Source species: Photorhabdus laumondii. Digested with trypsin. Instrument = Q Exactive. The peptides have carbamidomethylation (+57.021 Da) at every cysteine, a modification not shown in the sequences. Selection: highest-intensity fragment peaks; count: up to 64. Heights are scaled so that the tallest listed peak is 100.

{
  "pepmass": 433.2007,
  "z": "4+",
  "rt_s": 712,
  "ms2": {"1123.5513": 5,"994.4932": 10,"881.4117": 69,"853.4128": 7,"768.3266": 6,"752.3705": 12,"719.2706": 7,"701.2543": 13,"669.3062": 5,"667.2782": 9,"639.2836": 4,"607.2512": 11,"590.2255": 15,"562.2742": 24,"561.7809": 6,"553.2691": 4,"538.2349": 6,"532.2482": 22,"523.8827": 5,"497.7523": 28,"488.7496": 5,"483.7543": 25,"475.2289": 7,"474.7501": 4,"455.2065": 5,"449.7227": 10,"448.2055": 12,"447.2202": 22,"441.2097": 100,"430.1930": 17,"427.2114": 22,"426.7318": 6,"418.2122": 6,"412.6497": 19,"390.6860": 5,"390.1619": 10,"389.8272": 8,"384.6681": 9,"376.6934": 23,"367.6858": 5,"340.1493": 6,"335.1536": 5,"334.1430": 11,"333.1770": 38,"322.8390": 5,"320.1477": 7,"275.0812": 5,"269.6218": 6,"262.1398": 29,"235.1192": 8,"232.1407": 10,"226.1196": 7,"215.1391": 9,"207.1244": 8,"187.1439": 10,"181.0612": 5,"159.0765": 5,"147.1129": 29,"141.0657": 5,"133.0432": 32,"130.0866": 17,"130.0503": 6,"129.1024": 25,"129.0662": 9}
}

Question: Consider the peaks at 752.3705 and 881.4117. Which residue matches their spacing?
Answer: The interval measures 129.0412 and matches glutamate (E), residue mass 129.0426.

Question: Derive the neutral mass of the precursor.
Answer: Neutral mass: 1728.774 Da; formula: (m/z − 1.00728) × 4.

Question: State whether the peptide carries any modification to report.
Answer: No.

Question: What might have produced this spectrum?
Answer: LTHREDEIECNADK, 99%

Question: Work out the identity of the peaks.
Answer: 441.2097 = b7++; 881.4117 = b7+; 333.1770 = y3+; 133.0432 = imm C(cam); 147.1129 = y1+; 262.1398 = y2+; 497.7523 = b8++; 129.1024 = y1-H2O+; 562.2742 = b9++; 447.2202 = y4+; 130.0866 = y1-NH3+; 430.1930 = y4-NH3+; 590.2255 = y5-NH3+; 752.3705 = b6+; 607.2512 = y5+; 994.4932 = b8+; 187.1439 = a2+; 215.1391 = b2+; 853.4128 = a7+; 719.2706 = y6-NH3+; 538.2349 = internal HRED; 275.0812 = internal CN; 488.7496 = b8-H2O++; 367.6858 = b6-H2O++; 553.2691 = b9-H2O++

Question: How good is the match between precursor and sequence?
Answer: Error 0.0 ppm vs. calculated m/z 433.2007.

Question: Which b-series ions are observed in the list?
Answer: b2, b6, b7, b8 and b9.

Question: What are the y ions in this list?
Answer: y1, y2, y3, y4 and y5.